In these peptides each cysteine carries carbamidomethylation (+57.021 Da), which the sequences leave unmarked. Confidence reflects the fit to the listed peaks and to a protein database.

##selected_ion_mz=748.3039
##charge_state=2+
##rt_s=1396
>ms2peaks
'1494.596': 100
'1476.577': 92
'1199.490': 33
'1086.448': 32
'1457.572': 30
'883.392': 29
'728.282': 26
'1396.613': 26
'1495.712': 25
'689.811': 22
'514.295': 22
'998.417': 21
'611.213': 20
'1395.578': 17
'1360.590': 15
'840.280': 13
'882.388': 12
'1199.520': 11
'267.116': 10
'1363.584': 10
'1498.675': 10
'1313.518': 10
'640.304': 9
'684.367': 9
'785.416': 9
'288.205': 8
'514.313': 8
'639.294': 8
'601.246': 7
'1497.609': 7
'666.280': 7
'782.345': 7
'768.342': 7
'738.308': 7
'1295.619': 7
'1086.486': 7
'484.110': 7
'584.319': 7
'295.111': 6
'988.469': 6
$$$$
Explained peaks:
b3-NH3	484.110
y5	639.294
y6	768.342
b6-NH3	840.280
y7	882.388
Candidate: QEY[+79.9663]LNEYEAEK
ID confidence: fairly confident, 90%
Other candidates: nothing close
Chemical formula: C62H91N14O27P | Intensity explained: 6% | Bonds covered: 3 of 10 | Species: Homo sapiens | Observed mass: 1494.593 Da | Order not fixed by the main ion series: Q1-L4, Y7-K11

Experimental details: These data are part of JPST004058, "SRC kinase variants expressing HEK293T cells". The material is from Homo sapiens. Experimental condition: strain: HEK293T; material: cell lysate; extract: TiO2 phosphopeptide enrichment. Cleavage enzyme: trypsin.